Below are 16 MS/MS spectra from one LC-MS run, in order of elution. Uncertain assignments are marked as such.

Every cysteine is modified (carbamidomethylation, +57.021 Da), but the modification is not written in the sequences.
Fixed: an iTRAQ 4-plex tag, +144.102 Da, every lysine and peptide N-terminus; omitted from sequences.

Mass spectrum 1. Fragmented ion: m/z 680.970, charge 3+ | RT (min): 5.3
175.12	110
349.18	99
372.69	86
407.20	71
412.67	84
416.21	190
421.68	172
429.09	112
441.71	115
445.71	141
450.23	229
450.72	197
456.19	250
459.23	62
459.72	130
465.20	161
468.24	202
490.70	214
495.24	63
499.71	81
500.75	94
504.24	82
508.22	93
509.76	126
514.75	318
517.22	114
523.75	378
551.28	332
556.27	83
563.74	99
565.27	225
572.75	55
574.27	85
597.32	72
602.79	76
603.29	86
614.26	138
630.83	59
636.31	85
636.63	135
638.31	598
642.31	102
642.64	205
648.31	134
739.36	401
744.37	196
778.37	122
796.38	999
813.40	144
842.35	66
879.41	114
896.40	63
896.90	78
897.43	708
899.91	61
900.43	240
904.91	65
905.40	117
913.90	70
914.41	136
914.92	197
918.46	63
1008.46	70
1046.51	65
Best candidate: S(ph)RTGSESSQTGTSTTSSR [possible] or SRT(ph)GSESSQTGTSTTSSR [unlikely] or SRTGS(ph)ESSQTGTSTTSSR [unlikely]
Fragment matches (top candidate):
y1: 175.12
y3: 349.18
b6-98^2: 372.69
b6-18^2: 412.67
b7-98^2: 416.21
b6^2: 421.68
y4: 450.23
b7-18^2: 456.19
b8-98^2: 459.72
b7^2: 465.20
b8-18^2: 499.71
y10-18^2: 504.24
b9-98^2: 523.75
y5: 551.28
b9-18^2: 563.74
b9^2: 572.75
b10-98^2: 574.27
b11-98^2: 602.79
b11-98^2+i: 603.29
b10-18^2: 614.26
y6: 638.31
precursor-98^3: 648.31
y7: 739.36
b6-98: 744.37
y8-18: 778.37
y8: 796.38
b6: 842.35
y9-18: 879.41
y9: 897.43
y10-17: 1008.46
b9-98: 1046.51

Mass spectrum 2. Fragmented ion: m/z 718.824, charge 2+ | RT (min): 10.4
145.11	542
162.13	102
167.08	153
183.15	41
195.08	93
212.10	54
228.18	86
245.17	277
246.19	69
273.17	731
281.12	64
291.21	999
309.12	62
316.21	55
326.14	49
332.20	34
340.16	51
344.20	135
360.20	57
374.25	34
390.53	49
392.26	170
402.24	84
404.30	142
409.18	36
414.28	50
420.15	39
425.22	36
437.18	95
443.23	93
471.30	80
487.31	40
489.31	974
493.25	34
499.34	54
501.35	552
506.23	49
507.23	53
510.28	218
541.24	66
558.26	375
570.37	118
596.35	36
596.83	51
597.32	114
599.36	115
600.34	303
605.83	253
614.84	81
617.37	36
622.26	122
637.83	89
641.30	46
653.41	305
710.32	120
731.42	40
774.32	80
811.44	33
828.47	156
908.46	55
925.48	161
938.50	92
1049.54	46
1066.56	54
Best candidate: QSM(ox)DM(ox)S(ph)PIK [confident]
Fragment matches:
a1: 245.17
b1: 273.17
y1: 291.21
a2: 332.20
b2: 360.20
y2: 404.30
b3-64: 443.23
y3: 501.35
b3: 507.23
b4-64: 558.26
y4-98: 570.37
b4: 622.26

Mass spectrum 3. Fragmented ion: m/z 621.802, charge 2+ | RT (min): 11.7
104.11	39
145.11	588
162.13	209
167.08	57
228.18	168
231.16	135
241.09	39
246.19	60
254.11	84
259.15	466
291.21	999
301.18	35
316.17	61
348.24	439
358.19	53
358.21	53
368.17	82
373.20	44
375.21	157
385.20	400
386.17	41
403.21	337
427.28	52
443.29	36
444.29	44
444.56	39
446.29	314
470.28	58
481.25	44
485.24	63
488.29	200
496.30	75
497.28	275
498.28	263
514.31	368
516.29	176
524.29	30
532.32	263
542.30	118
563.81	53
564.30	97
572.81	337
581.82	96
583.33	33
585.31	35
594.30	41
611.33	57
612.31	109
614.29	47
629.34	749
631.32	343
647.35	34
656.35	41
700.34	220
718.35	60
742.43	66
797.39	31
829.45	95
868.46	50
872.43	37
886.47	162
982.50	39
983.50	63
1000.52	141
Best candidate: NGSLDS(ph)PGK [confident]
Fragment matches:
intact tag: 145.11
a1: 231.16
b1: 259.15
y1: 291.21
b2: 316.17
y2: 348.24
a3: 375.21
b3-18: 385.20
b3: 403.21
y3-18: 427.28
a4: 488.29
b4-18: 498.28
y4-98: 514.31
b4: 516.29
precursor-98^2: 572.81
b5-17: 614.29
y5-98: 629.34
b5: 631.32
b6-98: 700.34
y6-98: 742.43
b7-98: 797.39
y7-98: 829.45
y8-98: 886.47

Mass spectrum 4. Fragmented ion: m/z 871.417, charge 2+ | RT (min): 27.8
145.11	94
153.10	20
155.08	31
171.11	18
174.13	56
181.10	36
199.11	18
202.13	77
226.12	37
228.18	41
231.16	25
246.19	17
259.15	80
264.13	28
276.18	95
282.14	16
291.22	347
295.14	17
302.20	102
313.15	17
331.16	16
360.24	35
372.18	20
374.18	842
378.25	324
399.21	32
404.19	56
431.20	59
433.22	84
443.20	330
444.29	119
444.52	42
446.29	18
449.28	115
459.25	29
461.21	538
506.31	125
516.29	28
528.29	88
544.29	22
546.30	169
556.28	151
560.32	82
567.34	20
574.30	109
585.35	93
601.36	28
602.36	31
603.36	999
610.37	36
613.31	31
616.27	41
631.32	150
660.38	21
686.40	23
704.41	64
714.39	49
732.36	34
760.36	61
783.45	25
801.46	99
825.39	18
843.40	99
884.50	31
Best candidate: GGDSIGET(ph)PTPGASK [confident]
Fragment matches:
intact tag: 145.11
int(PG): 155.08
int(IG): 171.11
a1: 174.13
int(PT-18): 181.10
int(PT): 199.11
b1: 202.13
int(PGA): 226.12
a2: 231.16
b2: 259.15
y1: 291.22
int(PGAS): 313.15
y2-18: 360.24
b3: 374.18
y2: 378.25
a4: 433.22
b4-18: 443.20
y3: 449.28
b4: 461.21
y4: 506.31
a5: 546.30
b5-18: 556.28
b5: 574.30
y5-18: 585.35
y5: 603.36
b6-18: 613.31
b6: 631.32
y6-18: 686.40
y6: 704.41
a7: 732.36
b7: 760.36
y7-18: 783.45
y7: 801.46
b8-98: 843.40
y8-98: 884.50

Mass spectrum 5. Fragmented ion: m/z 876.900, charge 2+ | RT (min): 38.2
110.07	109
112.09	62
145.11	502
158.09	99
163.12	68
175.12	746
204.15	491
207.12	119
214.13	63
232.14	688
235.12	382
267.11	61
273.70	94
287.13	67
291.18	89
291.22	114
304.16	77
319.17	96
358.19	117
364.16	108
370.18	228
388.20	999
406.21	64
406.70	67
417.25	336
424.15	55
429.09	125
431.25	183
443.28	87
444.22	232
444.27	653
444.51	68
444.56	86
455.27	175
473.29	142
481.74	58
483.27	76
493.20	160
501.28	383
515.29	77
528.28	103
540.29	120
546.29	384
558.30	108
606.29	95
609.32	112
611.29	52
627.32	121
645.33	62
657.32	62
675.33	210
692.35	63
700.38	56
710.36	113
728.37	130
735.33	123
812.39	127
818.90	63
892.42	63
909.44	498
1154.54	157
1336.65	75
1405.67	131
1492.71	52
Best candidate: SSS(ph)LGSTPHEELER [probable]
Fragment matches:
imm H: 110.07
imm R-17: 112.09
intact tag: 145.11
y1-17: 158.09
y1: 175.12
a1: 204.15
int(PH-28): 207.12
b1: 232.14
int(PH): 235.12
int(HE): 267.11
y2-17: 287.13
a2: 291.18
y2: 304.16
b2: 319.17
int(PHE): 364.16
b3-98: 388.20
y3: 417.25
int(PHEE): 493.20
b4-98: 501.28
y4-18: 528.28
y4: 546.29
b5-98: 558.30
int(PHEEL): 606.29
b6-98: 645.33
y5-18: 657.32
y5: 675.33
int(PHEELE): 735.33
y6: 812.39
y7-17: 892.42
y7: 909.44
y10: 1154.54
y12-98: 1336.65

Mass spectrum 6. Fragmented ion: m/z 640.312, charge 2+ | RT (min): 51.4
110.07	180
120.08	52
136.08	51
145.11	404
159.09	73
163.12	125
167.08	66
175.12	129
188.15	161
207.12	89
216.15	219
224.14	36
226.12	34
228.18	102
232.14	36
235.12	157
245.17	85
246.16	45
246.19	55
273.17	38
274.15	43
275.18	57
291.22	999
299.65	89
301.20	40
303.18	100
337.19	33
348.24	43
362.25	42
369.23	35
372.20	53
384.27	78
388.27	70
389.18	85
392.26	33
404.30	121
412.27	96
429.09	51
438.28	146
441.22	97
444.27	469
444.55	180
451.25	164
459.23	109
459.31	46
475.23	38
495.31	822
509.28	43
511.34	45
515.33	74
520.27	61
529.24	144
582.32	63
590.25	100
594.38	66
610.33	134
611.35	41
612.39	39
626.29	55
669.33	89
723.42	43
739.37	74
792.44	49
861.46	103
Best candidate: ASSS(ph)LDGFK [possible] or ASS(ph)SLDGFK [possible]
Fragment matches (top candidate):
imm F: 120.08
a1: 188.15
b1: 216.15
a2: 275.18
y1: 291.22
b2: 303.18
b3-18: 372.20
y2: 438.28
b4-98: 459.23
y3: 495.31
y4: 610.33
y5: 723.42
y6-98: 792.44

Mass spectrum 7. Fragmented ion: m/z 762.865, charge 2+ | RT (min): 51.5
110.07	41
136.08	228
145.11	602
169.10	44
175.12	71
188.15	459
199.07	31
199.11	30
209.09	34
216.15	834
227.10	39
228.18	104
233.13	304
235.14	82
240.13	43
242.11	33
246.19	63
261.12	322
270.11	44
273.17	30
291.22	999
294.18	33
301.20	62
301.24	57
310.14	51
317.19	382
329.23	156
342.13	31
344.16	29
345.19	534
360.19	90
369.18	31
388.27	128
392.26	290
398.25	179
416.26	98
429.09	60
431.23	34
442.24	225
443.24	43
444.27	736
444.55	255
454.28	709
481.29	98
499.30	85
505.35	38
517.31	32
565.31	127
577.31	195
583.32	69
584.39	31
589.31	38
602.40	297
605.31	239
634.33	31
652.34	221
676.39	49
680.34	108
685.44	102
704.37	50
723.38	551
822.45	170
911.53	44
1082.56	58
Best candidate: AEPYVAS(ph)EYK [confident]
Fragment matches:
imm Y: 136.08
intact tag: 145.11
a1: 188.15
int(EP-28): 199.11
int(EP-18): 209.09
b1: 216.15
int(EP): 227.10
int(PY-28): 233.13
int(PY): 261.12
y1: 291.22
a2: 317.19
b2: 345.19
int(PYV): 360.19
int(PYVA): 431.23
b3: 442.24
y2: 454.28
y3-18: 565.31
a4: 577.31
y3: 583.32
b4: 605.31
y4-98: 652.34
b5: 704.37
y5-98: 723.38
y6-98: 822.45
y8-98: 1082.56

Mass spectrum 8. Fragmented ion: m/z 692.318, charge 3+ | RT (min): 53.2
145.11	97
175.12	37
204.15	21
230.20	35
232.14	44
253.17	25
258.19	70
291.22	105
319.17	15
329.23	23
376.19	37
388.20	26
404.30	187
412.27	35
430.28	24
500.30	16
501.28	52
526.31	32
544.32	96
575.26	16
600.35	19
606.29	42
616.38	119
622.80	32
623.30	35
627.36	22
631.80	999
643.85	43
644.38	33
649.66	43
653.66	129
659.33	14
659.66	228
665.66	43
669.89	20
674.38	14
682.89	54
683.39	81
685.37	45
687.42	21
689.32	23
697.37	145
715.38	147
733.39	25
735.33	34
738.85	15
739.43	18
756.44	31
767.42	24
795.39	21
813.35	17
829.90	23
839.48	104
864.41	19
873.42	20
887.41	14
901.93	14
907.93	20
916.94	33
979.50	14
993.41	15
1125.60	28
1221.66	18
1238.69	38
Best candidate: SSS(ph)LVDIREEETEGGSR [possible] or SS(ph)SLVDIREEETEGGSR [possible]
Fragment matches (top candidate):
intact tag: 145.11
y1: 175.12
a1: 204.15
b1: 232.14
b2: 319.17
y4: 376.19
b3-98: 388.20
b4-98: 501.28
y10^2: 575.26
b5-98: 600.35
y6: 606.29
y11-18^2: 622.80
y11-17^2: 623.30
y11^2: 631.80
precursor-98^3: 659.66
y12^2: 689.32
b6-98: 715.38
y7: 735.33
y13^2: 738.85
y14^2: 795.39
b6: 813.35
b14-98^2: 829.90
y16-98^2: 873.42
b16-98^2: 901.93
y9: 993.41

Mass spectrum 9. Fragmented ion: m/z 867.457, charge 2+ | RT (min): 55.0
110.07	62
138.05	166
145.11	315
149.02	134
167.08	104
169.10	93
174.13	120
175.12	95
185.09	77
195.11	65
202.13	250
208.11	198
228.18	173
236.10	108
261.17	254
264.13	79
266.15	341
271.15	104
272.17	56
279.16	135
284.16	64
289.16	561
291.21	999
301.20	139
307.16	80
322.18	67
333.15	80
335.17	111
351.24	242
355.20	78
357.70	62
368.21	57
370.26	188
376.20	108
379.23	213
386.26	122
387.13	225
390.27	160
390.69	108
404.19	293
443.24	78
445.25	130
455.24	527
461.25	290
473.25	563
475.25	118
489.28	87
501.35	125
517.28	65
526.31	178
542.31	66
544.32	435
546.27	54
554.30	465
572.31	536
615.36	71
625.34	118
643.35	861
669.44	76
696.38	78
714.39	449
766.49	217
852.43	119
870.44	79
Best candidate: GSPSVAASS(ph)PPAIPK [probable] or GSPSVAAS(ph)SPPAIPK [unlikely]
Fragment matches (top candidate):
intact tag: 145.11
int(SP-18): 167.08
int(PA): 169.10
a1: 174.13
int(SP): 185.09
int(PP): 195.11
b1: 202.13
a2: 261.17
int(PPA): 266.15
b2-18: 271.15
int(PSV): 284.16
b2: 289.16
y1: 291.21
int(PSVA): 355.20
b3-18: 368.21
y2-18: 370.26
int(PPAI): 379.23
a4: 445.25
b4-18: 455.24
b4: 473.25
y3: 501.35
a5: 544.32
b5-18: 554.30
b5: 572.31
a6: 615.36
b6-18: 625.34
b6: 643.35
y5: 669.44
b7-18: 696.38
b7: 714.39
y6: 766.49
b9-98: 870.44

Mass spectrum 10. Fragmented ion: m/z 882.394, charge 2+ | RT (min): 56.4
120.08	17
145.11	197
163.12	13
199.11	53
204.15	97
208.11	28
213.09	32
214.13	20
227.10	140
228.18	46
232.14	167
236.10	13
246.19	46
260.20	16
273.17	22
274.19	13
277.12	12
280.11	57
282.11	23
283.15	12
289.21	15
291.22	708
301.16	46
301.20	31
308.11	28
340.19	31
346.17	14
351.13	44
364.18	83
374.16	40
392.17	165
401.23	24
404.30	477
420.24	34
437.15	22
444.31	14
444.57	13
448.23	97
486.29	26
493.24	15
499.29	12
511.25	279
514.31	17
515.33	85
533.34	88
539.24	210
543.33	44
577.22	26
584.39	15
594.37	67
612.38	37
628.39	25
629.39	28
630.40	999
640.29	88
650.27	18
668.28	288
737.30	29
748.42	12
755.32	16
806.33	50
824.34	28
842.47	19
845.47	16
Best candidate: SCFESS(ph)PDPELK [confident]
Fragment matches:
imm F: 120.08
intact tag: 145.11
int(PE-28): 199.11
a1: 204.15
int(PD): 213.09
int(PE): 227.10
b1: 232.14
y1-17: 274.19
int(FE): 277.12
int(CF-28): 280.11
y1: 291.22
int(CF): 308.11
int(PEL): 340.19
a2: 364.18
b2-18: 374.16
b2: 392.17
y2: 404.30
int(CFE): 437.15
a3: 511.25
y3-18: 515.33
y3: 533.34
b3: 539.24
y4-18: 612.38
y4: 630.40
a4: 640.29
b4-18: 650.27
b4: 668.28
b5-18: 737.30
b5: 755.32
b6-98: 824.34
y6: 842.47

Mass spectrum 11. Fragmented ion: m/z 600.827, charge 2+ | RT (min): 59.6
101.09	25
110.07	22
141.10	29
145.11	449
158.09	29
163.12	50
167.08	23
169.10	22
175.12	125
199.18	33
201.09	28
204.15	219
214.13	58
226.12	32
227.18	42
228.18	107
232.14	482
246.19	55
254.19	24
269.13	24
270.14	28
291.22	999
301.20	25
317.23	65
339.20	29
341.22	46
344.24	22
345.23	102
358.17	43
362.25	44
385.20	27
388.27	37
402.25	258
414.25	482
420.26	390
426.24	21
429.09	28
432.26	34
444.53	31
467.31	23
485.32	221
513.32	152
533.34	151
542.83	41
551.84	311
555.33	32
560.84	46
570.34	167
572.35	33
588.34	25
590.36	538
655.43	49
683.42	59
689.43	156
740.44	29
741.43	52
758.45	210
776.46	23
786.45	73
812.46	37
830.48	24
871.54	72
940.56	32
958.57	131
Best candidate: SLS(ph)VGLEK [confident]
Fragment matches:
intact tag: 145.11
a1: 204.15
b1: 232.14
y1: 291.22
a2: 317.23
b2: 345.23
y2-18: 402.25
b3-98: 414.25
y2: 420.26
b4-98: 513.32
y3: 533.34
precursor-98^2: 551.84
b5-98: 570.34
y4-18: 572.35
y4: 590.36
b6-98: 683.42
y5: 689.43
y6-98: 758.45
b7-98: 812.46
y7-98: 871.54

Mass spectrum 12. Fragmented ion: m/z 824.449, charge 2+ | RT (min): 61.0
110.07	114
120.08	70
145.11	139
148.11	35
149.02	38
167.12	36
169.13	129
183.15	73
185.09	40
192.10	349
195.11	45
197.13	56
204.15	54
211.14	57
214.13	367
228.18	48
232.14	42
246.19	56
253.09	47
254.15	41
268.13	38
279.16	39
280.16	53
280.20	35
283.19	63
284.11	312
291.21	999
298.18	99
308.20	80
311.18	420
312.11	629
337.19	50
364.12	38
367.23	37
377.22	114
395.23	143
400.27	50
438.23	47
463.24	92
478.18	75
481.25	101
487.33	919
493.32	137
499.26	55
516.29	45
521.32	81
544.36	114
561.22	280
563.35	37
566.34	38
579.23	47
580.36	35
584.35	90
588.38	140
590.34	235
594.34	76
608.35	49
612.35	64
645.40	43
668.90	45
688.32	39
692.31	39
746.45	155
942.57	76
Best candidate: S(ph)PPLSPVGTTPVK [confident]
Fragment matches:
intact tag: 145.11
int(PP-28): 167.12
int(PV-28): 169.13
int(PL-28): 183.15
int(SP): 185.09
int(PP): 195.11
int(PV): 197.13
int(PL): 211.14
int(PVG): 254.15
int(PLS-18): 280.16
a1: 284.11
y1: 291.21
int(PLS): 298.18
int(PPL): 308.20
b2-98: 311.18
b1: 312.11
int(PPLS): 395.23
y3: 487.33
b4-98: 521.32
y4: 588.38
b5-98: 608.35
y12^2: 668.90
b5-18: 688.32
y6: 746.45
y8: 942.57

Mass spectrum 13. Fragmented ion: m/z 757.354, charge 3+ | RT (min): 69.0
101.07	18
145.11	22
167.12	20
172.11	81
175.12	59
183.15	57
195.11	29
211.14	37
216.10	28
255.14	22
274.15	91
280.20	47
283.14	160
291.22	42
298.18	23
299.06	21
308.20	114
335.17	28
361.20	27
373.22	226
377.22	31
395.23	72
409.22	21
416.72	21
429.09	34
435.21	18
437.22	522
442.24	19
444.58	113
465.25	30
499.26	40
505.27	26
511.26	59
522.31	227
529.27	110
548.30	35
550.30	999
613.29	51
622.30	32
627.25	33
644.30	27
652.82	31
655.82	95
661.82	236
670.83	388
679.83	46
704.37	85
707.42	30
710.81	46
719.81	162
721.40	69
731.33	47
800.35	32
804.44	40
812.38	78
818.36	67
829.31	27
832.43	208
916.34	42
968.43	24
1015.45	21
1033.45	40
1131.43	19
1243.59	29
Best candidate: EYIPGQPPLSQSSDSS(ph)PTR [probable] or EYIPGQPPLSQSSDS(ph)SPTR [unlikely]
Fragment matches (top candidate):
imm Q: 101.07
intact tag: 145.11
int(PP-28): 167.12
y1: 175.12
int(IP-28): 183.15
int(PP): 195.11
int(IP): 211.14
int(SQ): 216.10
b1: 274.15
int(PGQ): 283.14
int(PLS): 298.18
int(PPL): 308.20
y3: 373.22
int(PPLS): 395.23
a2: 409.22
b2: 437.22
y4-98: 442.24
a3: 522.31
y5-98: 529.27
b3: 550.30
y12-98^2: 622.30
y5: 627.25
y6-98: 644.30
y13-98^2: 670.83
b5: 704.37
y13-18^2: 710.81
y13^2: 719.81
y7-98: 731.33
a6: 804.44
y8-98: 818.36
y7: 829.31
b6: 832.43
y8: 916.34
y10-98: 1033.45
y10: 1131.43
y12-98: 1243.59

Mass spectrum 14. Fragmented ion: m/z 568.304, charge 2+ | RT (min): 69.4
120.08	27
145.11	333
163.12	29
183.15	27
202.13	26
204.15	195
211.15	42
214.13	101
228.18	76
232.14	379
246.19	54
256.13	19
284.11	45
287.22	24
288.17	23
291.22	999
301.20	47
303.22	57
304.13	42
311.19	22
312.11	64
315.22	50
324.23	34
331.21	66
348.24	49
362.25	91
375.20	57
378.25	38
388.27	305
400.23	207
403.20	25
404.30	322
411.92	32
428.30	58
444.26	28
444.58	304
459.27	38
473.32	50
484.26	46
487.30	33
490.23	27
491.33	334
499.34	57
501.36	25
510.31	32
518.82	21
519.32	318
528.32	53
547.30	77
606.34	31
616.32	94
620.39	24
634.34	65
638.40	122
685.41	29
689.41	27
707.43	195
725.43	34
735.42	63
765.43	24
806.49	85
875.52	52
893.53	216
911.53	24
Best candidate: SVS(ph)FSLK [confident]
Fragment matches:
imm F: 120.08
intact tag: 145.11
a1: 204.15
b1: 232.14
y1: 291.22
a2: 303.22
b2: 331.21
b3-98: 400.23
y2: 404.30
y3-18: 473.32
y3: 491.33
precursor-98^2: 519.32
b4-98: 547.30
y4-18: 620.39
b5-98: 634.34
y4: 638.40
y5-98: 707.43
y6-98: 806.49

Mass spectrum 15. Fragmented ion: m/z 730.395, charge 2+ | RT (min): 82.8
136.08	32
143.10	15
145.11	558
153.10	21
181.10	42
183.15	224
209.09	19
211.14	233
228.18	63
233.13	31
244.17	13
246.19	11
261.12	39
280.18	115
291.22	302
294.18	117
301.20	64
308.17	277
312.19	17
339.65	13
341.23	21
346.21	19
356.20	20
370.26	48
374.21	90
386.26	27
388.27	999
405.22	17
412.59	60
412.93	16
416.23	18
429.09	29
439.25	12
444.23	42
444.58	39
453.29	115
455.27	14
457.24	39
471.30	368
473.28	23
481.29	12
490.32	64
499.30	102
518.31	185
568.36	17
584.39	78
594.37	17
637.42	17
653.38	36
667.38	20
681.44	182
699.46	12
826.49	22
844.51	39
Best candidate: YPIYPLT(ph)PK [confident]
Fragment matches:
imm Y: 136.08
intact tag: 145.11
int(PI-28): 183.15
int(PI): 211.14
int(YP-28): 233.13
int(YP): 261.12
a1: 280.18
y1: 291.22
b1: 308.17
y5-98^2: 341.23
y2-18: 370.26
int(PIY): 374.21
y2: 388.27
b2: 405.22
y3-98: 471.30
a3: 490.32
b3: 518.31
y4-98: 584.39
y5-98: 681.44
y6-98: 844.51

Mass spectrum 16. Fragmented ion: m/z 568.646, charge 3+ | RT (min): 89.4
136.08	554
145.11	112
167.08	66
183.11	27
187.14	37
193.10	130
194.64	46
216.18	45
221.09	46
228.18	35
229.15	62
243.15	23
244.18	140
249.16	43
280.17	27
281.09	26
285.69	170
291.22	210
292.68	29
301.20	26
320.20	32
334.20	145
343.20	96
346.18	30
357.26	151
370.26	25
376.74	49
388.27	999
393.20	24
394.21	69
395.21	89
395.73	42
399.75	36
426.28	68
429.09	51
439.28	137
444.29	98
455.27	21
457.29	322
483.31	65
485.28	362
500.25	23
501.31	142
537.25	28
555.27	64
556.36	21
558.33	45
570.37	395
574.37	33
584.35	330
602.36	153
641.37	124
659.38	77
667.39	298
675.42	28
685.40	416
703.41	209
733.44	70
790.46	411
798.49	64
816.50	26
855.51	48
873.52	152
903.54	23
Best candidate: VISGTTLGYLS(ph)PK [confident]
Fragment matches:
imm Y: 136.08
intact tag: 145.11
int(GY-28): 193.10
y2^2: 194.64
a1: 216.18
int(GY): 221.09
y3-98^2: 229.15
b1: 244.18
int(LS(ph)): 281.09
y4-98^2: 285.69
y1: 291.22
b2: 357.26
y2-18: 370.26
y2: 388.27
y6-98^2: 395.73
b3-18: 426.28
b3: 444.29
y3-98: 457.29
b4-18: 483.31
b4: 501.31
y3-18: 537.25
y3: 555.27
y4-98: 570.37
a5: 574.37
b5-18: 584.35
b5: 602.36
a6: 675.42
b6-18: 685.40
b6: 703.41
y5-98: 733.44
y6-98: 790.46
b7-18: 798.49
b7: 816.50
b8-18: 855.51
b8: 873.52
y7-98: 903.54

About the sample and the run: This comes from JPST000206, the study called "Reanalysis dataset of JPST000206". The sample was sourced from Homo sapiens. Quantitative phosphoproteomics comparing a metastatic clone of the colorectal cancer cell line HCT116 with its non-metastatic parent clone. The sample: strain: HCT116; material: cells; extract: IMAC phosphopeptide enrichment; itraq mix: metastatic clone (116, 117) and non-metastatic parent clone (114, 115). Digest: trypsin. What were the spectra measured on? LTQ Orbitrap Velos.